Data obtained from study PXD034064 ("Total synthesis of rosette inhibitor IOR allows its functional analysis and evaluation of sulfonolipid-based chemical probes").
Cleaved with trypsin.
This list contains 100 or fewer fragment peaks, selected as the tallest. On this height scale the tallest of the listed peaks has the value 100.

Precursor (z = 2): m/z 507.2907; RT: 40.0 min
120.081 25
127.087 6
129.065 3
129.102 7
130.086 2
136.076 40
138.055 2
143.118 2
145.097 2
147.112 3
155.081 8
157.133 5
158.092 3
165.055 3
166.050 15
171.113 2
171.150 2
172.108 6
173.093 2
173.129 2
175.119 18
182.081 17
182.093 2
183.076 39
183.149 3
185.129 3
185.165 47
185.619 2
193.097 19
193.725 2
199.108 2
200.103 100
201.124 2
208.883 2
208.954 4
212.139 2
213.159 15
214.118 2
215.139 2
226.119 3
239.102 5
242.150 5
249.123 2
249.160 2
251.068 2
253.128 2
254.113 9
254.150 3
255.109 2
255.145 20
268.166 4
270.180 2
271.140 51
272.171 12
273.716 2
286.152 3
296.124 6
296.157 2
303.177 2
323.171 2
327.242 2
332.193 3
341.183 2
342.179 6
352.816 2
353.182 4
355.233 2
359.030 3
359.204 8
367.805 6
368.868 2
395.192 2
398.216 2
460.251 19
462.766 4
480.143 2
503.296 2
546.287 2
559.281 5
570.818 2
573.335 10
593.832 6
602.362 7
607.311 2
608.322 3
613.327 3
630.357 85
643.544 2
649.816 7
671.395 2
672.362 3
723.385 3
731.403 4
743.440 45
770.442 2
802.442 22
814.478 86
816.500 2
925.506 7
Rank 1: AQALGLTSPR (99%)
PTMs: none
Matched intensity: 59%
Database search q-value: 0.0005
Protein: Myosin (PTSG_03041, F2U432)
Residues whose order the peaks leave open: A1-Q2
Fragment assignments: 200.103: b2+, 814.478: y8+, 630.357: y6+, 271.140: b3+, 743.440: y7+, 183.076: b2-NH3+, 255.145: y2-NH3+, 460.251: y4+, 175.119: y1+, 272.171: y2+, 573.335: y5+, 254.113: b3-NH3+, 359.204: y3+, 925.506: y9-NH3+, 172.108: a2+, 342.179: y3-NH3+, 157.133: internal AL-CO, 242.150: internal ALG, 462.766: y9-H2O++, 158.092: y1-NH3+, 185.129: internal AL, 613.327: y6-NH3+, 215.139: internal LT, 355.233: internal ALGL, 171.113: internal LG, 182.093: b2-H2O+, 253.128: b3-H2O+, 143.118: internal LG-CO